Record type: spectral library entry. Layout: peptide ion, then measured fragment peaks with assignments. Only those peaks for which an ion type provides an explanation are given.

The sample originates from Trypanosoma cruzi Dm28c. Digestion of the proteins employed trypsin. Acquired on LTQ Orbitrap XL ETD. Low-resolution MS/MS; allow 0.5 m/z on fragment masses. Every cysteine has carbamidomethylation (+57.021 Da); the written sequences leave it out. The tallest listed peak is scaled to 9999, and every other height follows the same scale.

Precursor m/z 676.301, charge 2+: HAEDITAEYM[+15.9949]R
• <209.07, 4530> b2
• <320.11, 5957> b3-H2O
• <338.22, 1757> b3
• <435.25, 1299> b4-H2O
• <453.24, 5381> b4
• <454.21, 1166> b4 13C
• <485.24, 3171> y3
• <548.35, 1270> b5-H2O
• <566.29, 5683> b5
• <567.41, 1645> b5 13C
• <614.32, 2698> y4
• <615.39, 1224> y4 13C
• <649.28, 5320> b6-H2O
• <685.27, 1840> y5
• <786.34, 9717> y6
• <787.37, 2990> y6 13C
• <867.32, 3332> b8
• <899.52, 5003> y7
• <900.51, 1848> y7 13C
• <1014.44, 6259> y8
• <1015.48, 2920> y8 13C
• <1143.43, 9999> y9
• <1144.53, 6480> y9 13C
• <1214.45, 4839> y10
• <1215.51, 3776> y10 13C
Assignment confidence: 99%

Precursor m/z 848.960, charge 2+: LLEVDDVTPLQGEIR
• <288.16, 316> y2
• <356.17, 392> b3
• <474.21, 826> y4
• <542.19, 295> a5
• <570.31, 391> b5
• <602.28, 428> y5
• <667.30, 501> b6-H2O
• <671.31, 462> y12++
• <715.31, 301> y6
• <756.31, 237> a7
• <784.36, 1420> b7
• <785.42, 561> b7 13C
• <812.43, 9999> y7
• <813.42, 3071> y7 13C
• <867.42, 874> b8-H2O
• <885.40, 1048> b8
• <886.43, 449> b8 13C
• <913.43, 7709> y8
• <914.44, 2519> y8 13C
• <1012.50, 1034> y9
• <1013.60, 263> y9 13C
• <1127.51, 1041> y10
• <1128.58, 367> y10 13C
• <1223.59, 418> b11
• <1242.54, 1295> y11
• <1243.56, 793> y11 13C
• <1341.64, 626> y12
• <1342.59, 243> y12 13C
• <1470.72, 270> y13
Assignment confidence: 99%

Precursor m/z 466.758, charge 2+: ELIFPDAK
• <218.21, 305> y2
• <225.18, 218> b2-H2O
• <243.22, 353> b2
• <338.22, 3249> b3-H2O
• <430.28, 9999> y4
• <431.25, 1813> y4 13C
• <485.30, 2932> b4-H2O
• <486.39, 558> b4-H2O 13C
• <577.33, 3891> y5
• <578.40, 843> y5 13C
• <672.45, 235> y6-H2O
• <690.42, 1368> y6
• <691.39, 309> y6 13C
Assignment confidence: 99%

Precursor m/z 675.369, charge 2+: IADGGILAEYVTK
• <300.20, 576> b3
• <396.24, 537> b5-H2O
• <499.26, 1271> a6
• <509.26, 1354> b6-H2O
• <510.36, 1888> y4
• <527.23, 1900> b6
• <612.33, 522> a7
• <639.35, 2912> y5
• <640.35, 2217> b7
• <641.38, 569> b7 13C
• <710.38, 6396> y6
• <711.39, 2364> b8
• <805.33, 561> y7-H2O
• <823.43, 9999> y7
• <824.42, 3913> y7 13C
• <840.39, 654> b9
• <936.49, 983> y8
• <993.52, 895> y9
• <1050.57, 1377> y10
• <1051.58, 465> y10 13C
• <1165.53, 3662> y11
• <1166.49, 1764> y11 13C
• <1236.59, 450> y12
Assignment confidence: 99%